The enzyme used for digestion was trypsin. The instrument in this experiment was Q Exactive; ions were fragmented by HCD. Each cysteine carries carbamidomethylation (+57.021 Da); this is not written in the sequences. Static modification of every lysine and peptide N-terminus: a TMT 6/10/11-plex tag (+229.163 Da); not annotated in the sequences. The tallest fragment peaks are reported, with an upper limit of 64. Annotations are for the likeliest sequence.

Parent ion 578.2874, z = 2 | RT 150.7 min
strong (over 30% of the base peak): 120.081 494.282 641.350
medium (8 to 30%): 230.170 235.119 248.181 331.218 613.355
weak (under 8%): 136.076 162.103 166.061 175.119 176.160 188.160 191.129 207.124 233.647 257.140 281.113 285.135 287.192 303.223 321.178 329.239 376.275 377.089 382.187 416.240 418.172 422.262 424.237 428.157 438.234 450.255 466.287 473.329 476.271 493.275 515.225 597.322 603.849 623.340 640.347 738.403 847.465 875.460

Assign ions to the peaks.
immonium F (120.081), immonium Y (136.076), int PH-28 (207.124), cleaved tag (230.170), int PH (235.119), int HF-28 (257.140), y2 (281.113), int HF (285.135), a1 (303.223), b1 (331.218), int FPH (382.187), y3 (418.172), b5^2+ (438.234), a2 (466.287), b2-18 (476.271), b2 (494.282), y4 (515.225), a3 (613.355), b3-18 (623.340), b3 (641.350), b4 (738.403), a5 (847.465), b5 (875.460)

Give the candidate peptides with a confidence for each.
TYFPHFD
ID confidence: 0.95

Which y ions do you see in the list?
y2, y3 and y4.